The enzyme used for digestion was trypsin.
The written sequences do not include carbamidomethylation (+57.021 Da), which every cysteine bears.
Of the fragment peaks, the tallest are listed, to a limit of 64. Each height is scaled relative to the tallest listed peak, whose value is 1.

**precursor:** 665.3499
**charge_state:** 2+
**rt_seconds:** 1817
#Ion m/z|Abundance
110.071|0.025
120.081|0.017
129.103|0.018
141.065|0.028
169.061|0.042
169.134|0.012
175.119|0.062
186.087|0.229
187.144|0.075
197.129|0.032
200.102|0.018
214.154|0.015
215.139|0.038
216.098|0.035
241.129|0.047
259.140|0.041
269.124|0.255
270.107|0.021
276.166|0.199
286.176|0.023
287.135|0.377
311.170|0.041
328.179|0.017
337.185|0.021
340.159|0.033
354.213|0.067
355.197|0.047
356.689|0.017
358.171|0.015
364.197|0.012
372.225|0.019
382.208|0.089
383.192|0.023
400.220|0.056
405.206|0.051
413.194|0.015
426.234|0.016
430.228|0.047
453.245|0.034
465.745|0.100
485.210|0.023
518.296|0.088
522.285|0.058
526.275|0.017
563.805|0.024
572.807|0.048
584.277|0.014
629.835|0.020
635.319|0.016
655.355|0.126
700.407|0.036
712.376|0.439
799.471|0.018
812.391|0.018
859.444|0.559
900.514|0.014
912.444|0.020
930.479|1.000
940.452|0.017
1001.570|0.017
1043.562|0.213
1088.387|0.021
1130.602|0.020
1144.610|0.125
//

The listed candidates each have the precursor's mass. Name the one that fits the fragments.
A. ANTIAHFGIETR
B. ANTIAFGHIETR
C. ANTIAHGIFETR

(B)
b and y ions matched in the spectrum: 17 for A, 20 for B and 15 for C.

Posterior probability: 99%
Assigned peaks: [(930.479, "y8"), (859.444, "y7"), (712.376, "y6"), (287.135, "b3"), (269.124, "b3-H2O"), (186.087, "b2"), (1043.562, "y9"), (276.166, "y2"), (655.355, "y5"), (1144.610, "y10"), (465.745, "y8++"), (382.208, "b4-H2O"), (518.296, "y4"), (187.144, "internal TI-CO"), (175.119, "y1"), (522.285, "y9++"), (400.220, "b4"), (405.206, "y3"), (572.807, "y10++"), (430.228, "y7++"), (169.061, "b2-NH3"), (259.140, "a3"), (215.139, "internal TI"), (216.098, "internal NT"), (453.245, "b5-H2O"), (197.129, "internal TI-H2O"), (110.071, "immonium H"), (563.805, "y10-H2O++"), (383.192, "b4-NH3"), (286.176, "internal TIA"), (270.107, "b3-NH3"), (629.835, "y11++"), (372.225, "a4"), (812.391, "b8"), (356.689, "y6++"), (120.081, "immonium F"), (413.194, "internal AFGH")]